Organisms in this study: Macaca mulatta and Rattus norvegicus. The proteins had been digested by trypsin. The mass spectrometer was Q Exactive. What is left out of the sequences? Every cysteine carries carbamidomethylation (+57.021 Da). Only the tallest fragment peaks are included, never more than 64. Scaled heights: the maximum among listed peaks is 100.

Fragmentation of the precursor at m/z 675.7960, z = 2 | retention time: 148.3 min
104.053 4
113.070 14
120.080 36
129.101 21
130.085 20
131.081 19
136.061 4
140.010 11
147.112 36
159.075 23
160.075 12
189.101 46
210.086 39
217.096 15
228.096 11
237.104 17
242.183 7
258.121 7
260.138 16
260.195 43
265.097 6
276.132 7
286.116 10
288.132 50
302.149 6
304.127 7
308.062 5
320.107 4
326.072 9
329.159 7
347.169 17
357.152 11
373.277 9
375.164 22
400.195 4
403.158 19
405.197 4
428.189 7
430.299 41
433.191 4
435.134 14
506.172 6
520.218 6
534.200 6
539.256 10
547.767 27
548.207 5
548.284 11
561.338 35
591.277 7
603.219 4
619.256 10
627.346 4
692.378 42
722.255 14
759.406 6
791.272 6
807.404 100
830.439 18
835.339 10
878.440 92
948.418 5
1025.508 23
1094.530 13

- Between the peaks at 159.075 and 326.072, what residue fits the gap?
  The residue mass of serine (S) with phosphorylation is 166.998, which matches the gap of 166.997.

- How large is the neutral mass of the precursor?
  Evaluating 2 × (m/z − 1.00728) gives 1349.577 Da.

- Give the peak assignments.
  104.053 [M immonium]; 120.080 [F immonium]; 129.101 [y1-H2O]; 130.085 [y1-NH3]; 131.081 [a2]; 147.112 [y1]; 159.075 [b2]; 228.096 [b3-H3PO4]; 242.183 [y2-H2O]; 260.195 [y2]; 302.149 [MGI internal]; 308.062 [b3-H2O]; 320.107 [MMG internal]; 326.072 [b3]; 373.277 [y3]; 375.164 [b4-H3PO4]; 430.299 [y4]; 433.191 [MMGI internal]; 435.134 [DMMG internal]; 547.767 [y10-H3PO4++]; 561.338 [y5]; 692.378 [y6]; 807.404 [y7]; 878.440 [y8]; 1025.508 [y9]; 1094.530 [y10-H3PO4]

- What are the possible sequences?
  ASS[Phospho]FADMMGILK
Confidence in the match: 0.99
Other possibilities: none

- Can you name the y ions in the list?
  y1, y2, y3, y4, y5, y6, y7, y8 and y9.

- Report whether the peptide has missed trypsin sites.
  No site was missed.

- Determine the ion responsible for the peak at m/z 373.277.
  It is y3 at m/z 373.277: the last 3 residues (ILK), charge 1+.